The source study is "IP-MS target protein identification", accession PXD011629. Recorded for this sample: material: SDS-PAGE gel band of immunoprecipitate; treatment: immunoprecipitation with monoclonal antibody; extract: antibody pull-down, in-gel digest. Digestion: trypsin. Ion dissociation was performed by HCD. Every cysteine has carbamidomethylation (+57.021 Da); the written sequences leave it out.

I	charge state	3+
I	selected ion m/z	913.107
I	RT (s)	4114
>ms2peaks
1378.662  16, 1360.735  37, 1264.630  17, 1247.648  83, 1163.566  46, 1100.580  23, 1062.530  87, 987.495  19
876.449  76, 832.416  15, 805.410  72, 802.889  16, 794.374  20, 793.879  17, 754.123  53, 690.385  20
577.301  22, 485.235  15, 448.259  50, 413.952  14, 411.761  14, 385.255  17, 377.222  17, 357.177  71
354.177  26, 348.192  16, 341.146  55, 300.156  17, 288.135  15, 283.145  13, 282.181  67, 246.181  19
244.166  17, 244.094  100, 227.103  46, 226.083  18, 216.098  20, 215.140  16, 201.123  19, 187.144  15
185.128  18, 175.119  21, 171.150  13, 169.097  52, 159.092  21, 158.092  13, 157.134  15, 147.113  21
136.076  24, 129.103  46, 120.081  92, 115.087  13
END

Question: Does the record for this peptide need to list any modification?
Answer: No reportable modification.

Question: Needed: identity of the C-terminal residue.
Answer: The residue is lysine (K).

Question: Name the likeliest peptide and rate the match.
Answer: NEIQSFLVSDPENTTWADIEAMVK, 99%

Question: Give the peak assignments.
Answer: immonium F 120.08, y(1)-H2O 129.10, y(1) 147.11, immonium W 159.09, a(2) 216.10, b(2)-H2O 226.08, PE internal 227.10, b(2) 244.09, y(2) 246.18, TW internal 288.14, ADI internal 300.16, PEN internal 341.15, SFL internal 348.19, b(3) 357.18, y(3) 377.22, y(4) 448.26, b(4) 485.24, y(5) 577.30, y(6) 690.39, y(14)-H2O++ 793.88, y(14)-NH3++ 794.37, y(14)++ 802.89, y(7) 805.41, b(7) 832.42, y(8) 876.45, y(9) 1062.53, y(10) 1163.57, y(11) 1264.63, y(12) 1378.66

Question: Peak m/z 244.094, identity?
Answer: What appears at m/z 244.094 is b(2), namely the first 2 residues (NE), charge 1+.

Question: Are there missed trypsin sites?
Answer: Missed cleavages: none.